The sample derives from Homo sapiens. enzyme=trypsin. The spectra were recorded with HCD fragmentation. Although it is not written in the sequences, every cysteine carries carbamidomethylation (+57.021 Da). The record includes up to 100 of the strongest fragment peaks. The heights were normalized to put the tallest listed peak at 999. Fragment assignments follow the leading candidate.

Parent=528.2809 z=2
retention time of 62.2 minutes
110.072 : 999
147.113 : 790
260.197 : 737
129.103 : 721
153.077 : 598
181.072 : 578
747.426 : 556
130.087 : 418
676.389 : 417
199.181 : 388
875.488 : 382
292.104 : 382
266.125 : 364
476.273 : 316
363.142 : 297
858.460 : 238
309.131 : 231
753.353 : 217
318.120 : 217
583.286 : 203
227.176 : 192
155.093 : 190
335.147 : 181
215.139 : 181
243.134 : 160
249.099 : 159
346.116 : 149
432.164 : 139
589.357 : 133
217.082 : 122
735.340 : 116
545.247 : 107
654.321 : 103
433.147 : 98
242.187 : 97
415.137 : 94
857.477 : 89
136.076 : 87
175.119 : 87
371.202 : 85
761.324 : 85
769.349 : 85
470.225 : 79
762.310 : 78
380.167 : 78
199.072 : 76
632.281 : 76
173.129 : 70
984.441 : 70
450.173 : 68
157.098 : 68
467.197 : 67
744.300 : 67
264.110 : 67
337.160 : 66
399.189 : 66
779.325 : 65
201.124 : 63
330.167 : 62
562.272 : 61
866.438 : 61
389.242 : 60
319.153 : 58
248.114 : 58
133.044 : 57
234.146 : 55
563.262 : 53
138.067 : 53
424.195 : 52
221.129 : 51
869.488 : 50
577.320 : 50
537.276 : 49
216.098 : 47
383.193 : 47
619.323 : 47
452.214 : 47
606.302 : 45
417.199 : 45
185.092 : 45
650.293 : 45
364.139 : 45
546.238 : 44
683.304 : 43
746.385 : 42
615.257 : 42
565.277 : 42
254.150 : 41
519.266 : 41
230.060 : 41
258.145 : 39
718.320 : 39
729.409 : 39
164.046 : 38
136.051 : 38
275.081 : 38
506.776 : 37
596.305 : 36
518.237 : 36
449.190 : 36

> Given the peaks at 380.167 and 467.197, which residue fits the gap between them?
Delta = 87.030; match: serine (S) (residue mass 87.032).

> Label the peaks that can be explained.
mz,ion
110.072,Imm-H
129.103,y1-18
130.087,y1-17
147.113,y1
153.077,a1
173.129,int. SI-28
181.072,b1
199.072,int. SE-18
201.124,int. SI
215.139,int. EL-28
217.082,int. SE
242.187,y2-18
243.134,int. EL
260.197,y2
292.104,b2-17
309.131,b2
330.167,int. ISE
363.142,b3-17
380.167,b3
389.242,y3
417.199,int. SISE
449.190,b4-18
450.173,b4-17
467.197,b4
476.273,y4
562.272,b5-18
563.262,b5-17
589.357,y5
650.293,b6-17
676.389,y6
729.409,y7-18
747.426,y7
857.477,y8-18
858.460,y8-17
875.488,y8

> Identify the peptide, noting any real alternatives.
(+43.01)-HQASISELK (0.99)